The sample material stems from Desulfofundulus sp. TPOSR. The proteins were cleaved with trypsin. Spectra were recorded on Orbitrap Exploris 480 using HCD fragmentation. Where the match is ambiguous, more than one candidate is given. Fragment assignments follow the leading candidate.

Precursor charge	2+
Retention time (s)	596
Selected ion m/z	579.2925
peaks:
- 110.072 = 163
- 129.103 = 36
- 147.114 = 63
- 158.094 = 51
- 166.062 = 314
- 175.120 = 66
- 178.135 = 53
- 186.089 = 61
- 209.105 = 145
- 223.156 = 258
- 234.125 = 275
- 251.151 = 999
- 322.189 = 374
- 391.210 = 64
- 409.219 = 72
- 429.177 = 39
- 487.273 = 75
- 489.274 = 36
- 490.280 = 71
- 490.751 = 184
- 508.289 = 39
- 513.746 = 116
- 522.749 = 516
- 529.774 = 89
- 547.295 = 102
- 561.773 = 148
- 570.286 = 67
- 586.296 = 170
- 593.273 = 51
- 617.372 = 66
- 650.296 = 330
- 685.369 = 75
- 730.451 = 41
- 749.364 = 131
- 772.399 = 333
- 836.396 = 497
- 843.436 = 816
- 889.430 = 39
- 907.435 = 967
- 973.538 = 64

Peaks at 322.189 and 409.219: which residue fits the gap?
Delta = 87.030; match: serine (S) (residue mass 87.032).

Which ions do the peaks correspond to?
251.151 = b2, 907.435 = y9, 843.436 = y9-CH4SO, 522.749 = y10^2, 836.396 = y8, 322.189 = b3, 772.399 = y8-CH4SO, 650.296 = y6, 223.156 = a2, 490.751 = y10-CH4SO^2, 586.296 = y6-CH4SO, 110.072 = H immonium, 209.105 = int(HA), 749.364 = y7, 513.746 = y10-H2O^2, 547.295 = precursor-CH4SO^2, 685.369 = y7-CH4SO, 409.219 = b4, 490.280 = b5-H2O, 570.286 = precursor-H2O^2, 175.120 = y1, 391.210 = b4-H2O, 593.273 = y5, 158.094 = y1-NH3, 508.289 = b5, 889.430 = y9-H2O

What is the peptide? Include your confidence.
LHASVGAAM(ox)ER
Estimated confidence: very high, 99%
Not ruled out: none